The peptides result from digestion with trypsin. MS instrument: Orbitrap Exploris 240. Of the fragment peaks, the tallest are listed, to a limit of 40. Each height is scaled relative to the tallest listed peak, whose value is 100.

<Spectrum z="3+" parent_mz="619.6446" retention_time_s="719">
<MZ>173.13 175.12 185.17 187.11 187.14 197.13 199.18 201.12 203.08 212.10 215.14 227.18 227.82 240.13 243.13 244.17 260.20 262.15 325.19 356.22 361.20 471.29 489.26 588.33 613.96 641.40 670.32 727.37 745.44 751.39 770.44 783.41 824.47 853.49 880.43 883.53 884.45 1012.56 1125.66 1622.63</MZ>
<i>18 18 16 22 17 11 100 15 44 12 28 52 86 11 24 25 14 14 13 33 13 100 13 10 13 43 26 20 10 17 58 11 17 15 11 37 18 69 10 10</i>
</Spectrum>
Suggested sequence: DVSKVFETAEYVQWR
How sure: probable
Matched intensity: 10%
Bonds covered: 6 of 14
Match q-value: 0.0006
Order not fixed by the main ion series: D1-A9
Peak annotations: [(187.11, "a2"), (175.12, "y1"), (751.39, "y5"), (361.20, "y2"), (489.26, "y3"), (880.43, "y6"), (588.33, "y4")]